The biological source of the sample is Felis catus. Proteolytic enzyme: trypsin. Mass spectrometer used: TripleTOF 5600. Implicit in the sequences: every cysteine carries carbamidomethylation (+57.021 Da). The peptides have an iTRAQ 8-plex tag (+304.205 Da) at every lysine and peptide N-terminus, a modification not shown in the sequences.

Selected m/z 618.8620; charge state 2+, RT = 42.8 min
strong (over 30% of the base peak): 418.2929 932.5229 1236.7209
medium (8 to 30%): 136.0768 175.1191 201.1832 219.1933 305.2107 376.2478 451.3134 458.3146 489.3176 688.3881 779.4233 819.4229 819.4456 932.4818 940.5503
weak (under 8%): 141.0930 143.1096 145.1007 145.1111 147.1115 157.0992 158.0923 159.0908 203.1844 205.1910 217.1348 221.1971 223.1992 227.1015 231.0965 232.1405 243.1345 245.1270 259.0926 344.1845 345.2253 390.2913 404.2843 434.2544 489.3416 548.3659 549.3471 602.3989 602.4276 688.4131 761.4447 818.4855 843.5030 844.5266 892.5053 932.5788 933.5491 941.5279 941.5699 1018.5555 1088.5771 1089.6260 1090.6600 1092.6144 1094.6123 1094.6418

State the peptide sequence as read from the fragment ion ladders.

Converting the precursor at m/z 618.8620 (2+) to neutral mass gives 1235.709 Da.

With water plus a proton (19.018) as the starting point, the y ladder from the C-terminus reads:
y1 175.1191: +156.1013 = R
y2 232.1405: +57.0214 = G
y3 345.2253: +113.0848 = L/I
y4 458.3146: +113.0893 = L/I
y6 688.3881: +230.0735 = a mass that would fit D + D, or E + T
y7 819.4456: +131.0575 = M
Between the last y ion and the whole peptide (MH+): 417.27 = L/I with the terminal +304.21

b ladder, starting at 1.007 for a proton, read from the N-terminus:
b1 418.2929: +417.2856 = L/I with the terminal +304.21
b2 549.3471: +131.0542 = M
b4 779.4233: +230.0762 = a mass that would fit E + T
b5 892.5053: +113.0820 = L/I
Step from the final b ion to the whole peptide (MH+ - H2O): 326.20 = a gap of unknown composition

From these steps alone: LM[gap 230.0762]LLGR. Each L may be isoleucine.

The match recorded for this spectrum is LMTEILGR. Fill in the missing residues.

230.0762: TE, 230.090 by calculation
Peptide mass: 1235.721 Da (calculated).

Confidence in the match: 99%
Fragment annotation: 175.1191 = y1; 232.1405 = y2; 345.2253 = y3; 458.3146 = y4; 688.3881 = y6; 819.4456 = y7; 418.2929 = b1; 549.3471 = b2; 779.4233 = b4; 892.5053 = b5; 158.0923 = y1-NH3; 305.2107 = tag ion